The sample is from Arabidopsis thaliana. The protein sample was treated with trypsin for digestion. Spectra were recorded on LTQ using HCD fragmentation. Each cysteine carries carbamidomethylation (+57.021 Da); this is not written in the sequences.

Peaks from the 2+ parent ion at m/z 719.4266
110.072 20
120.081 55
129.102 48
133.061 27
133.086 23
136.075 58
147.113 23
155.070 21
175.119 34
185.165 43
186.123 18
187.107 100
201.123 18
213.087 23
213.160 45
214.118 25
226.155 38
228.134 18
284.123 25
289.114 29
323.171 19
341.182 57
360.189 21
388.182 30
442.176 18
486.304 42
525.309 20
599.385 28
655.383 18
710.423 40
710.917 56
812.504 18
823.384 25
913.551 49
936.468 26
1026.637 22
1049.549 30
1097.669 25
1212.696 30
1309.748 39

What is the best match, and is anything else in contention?
KPDALTNVLPTLR (0.99)

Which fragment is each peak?
341.182: b(3), 710.917: parent-NH3²⁺, 913.551: y(8), 213.160: int VL, 185.165: int VL-CO, 486.304: y(4), 710.423: parent-H2O²⁺, 1309.748: y(12), 226.155: b(2), 175.119: y(1), 1212.696: y(11), 599.385: y(5), 284.123: int PDA, 1097.669: y(10), 214.118: int NV, 213.087: int PD, 1026.637: y(9), 525.309: b(5), 323.171: b(3)-H2O, 186.123: int NV-CO, 812.504: y(7), 655.383: y(12)²⁺

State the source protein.
At1g70770 (F15H11.2, Q9S791), residues 282 to 294; number of other genes with the same peptide: 2.

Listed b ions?
b2, b3 and b5.